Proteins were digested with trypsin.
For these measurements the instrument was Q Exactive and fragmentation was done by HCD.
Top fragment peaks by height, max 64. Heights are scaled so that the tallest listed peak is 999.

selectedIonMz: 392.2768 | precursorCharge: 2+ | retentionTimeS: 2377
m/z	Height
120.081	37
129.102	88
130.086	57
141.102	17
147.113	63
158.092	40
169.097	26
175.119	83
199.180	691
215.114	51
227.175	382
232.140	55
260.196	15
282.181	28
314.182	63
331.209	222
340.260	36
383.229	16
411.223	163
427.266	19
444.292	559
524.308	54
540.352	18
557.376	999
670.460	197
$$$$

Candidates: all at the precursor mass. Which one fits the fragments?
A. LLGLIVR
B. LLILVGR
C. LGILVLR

The answer is B, LLILVGR. Ion matches (b and y): 4 for A, 8 for B and 2 for C.

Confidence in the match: very strong
Interpreted peaks:
175.12: y1
232.14: y2
331.21: y3
444.29: y4
557.38: y5
670.46: y6
227.18: b2
340.26: b3
158.09: y1-NH3
215.11: y2-NH3
314.18: y3-NH3
427.27: y4-NH3
540.35: y5-NH3
199.18: a2